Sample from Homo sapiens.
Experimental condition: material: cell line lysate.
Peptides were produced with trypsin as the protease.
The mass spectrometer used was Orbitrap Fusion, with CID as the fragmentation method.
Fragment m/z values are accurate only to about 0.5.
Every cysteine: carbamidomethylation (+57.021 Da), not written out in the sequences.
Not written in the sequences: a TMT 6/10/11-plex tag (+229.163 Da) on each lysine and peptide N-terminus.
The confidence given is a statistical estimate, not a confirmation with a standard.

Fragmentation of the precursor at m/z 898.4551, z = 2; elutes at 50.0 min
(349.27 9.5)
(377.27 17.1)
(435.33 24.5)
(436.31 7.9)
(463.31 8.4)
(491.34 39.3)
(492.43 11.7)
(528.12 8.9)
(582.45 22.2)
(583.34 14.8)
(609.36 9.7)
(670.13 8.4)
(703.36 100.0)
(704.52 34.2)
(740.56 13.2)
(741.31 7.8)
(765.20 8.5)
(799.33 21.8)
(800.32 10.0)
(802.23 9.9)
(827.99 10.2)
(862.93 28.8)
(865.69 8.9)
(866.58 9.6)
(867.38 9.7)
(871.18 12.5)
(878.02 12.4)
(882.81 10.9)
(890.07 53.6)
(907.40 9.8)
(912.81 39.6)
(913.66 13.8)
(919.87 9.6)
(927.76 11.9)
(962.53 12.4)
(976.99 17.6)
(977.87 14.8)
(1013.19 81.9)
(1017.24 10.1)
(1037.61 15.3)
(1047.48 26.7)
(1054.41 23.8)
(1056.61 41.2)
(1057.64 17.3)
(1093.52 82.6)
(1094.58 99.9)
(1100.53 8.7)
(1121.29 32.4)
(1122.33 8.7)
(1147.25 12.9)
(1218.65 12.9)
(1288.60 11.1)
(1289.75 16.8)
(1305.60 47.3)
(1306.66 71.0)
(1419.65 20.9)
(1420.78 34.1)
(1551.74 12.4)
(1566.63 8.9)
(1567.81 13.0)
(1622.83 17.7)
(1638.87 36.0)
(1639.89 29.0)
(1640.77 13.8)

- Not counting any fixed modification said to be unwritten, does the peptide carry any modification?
  No, there is none to report.

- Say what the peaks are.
  y9+ at 1093.52 | y11+ +PD at 1305.60 | y12+ +N at 1419.65 | b1+ +F at 377.27 | b2+ +N at 491.34 | b4+ +PD at 703.36 | b6+ +GF at 907.40 | b7+ +F at 1054.41 | b9+ +YA at 1288.60 | a1+ at 349.27 | a2+ at 463.31 | b2+ M+1 at 492.43 | b4+ M+1 at 704.52

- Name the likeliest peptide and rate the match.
  FNPDGFFYAYVAR (confidence 0.99)

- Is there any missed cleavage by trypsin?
  Zero.

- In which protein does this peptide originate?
  Vacuolar fusion protein MON1 homolog B (MON1B, Q7L1V2), residues 330 to 342.

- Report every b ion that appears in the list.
  b1, b2, b4, b6, b7 and b9.